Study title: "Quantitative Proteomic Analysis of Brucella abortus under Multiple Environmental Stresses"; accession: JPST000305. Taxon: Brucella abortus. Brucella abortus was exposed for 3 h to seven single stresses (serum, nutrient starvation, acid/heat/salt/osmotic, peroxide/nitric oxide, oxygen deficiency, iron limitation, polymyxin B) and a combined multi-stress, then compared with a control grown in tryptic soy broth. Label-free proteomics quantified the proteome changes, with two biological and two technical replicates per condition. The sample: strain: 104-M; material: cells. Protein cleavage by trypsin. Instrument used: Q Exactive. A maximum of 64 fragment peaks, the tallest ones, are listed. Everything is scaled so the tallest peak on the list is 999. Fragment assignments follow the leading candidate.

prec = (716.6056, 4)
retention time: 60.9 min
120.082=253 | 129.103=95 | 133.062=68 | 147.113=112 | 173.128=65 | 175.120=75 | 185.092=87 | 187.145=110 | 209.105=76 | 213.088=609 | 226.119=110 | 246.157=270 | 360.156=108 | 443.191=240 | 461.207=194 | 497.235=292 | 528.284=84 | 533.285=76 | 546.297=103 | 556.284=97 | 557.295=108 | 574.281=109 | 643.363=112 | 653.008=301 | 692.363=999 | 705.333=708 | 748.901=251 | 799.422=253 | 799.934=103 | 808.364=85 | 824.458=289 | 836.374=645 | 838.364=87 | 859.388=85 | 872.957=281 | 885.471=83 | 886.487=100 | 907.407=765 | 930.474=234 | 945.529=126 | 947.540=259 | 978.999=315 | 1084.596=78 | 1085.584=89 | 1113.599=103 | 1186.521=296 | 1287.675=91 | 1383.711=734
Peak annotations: 147.11: y1+, 947.54: y9+, 1084.60: y10+, 1383.71: y13+, 692.36: y13++, 748.90: y14++, 799.42: y15++, 872.96: y16++, 930.47: y17++, 979.00: y18++, 653.01: y18+++, 209.11: b2+, 533.29: b5+, 705.33: b7+, 836.37: b8+, 907.41: b9+, 129.10: y1-H2O+, 185.09: int PS, 213.09: int PD, 226.12: int PQ, 360.16: int PDF, 461.21: int PDFT, 497.24: int PQVGD, 120.08: immonium F
Candidate: AHPQVGDMAPDFTLPSDHGEITLSSLK
Probability: 0.99
PTMs: none | Calculated monoisotopic mass: 2862.3858 Da | Cleavages seen: 13 of 26 | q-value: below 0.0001 | Order not shown by the fragments: A1-H2, P3-V5, G6-D7, P15-D17, G19-L26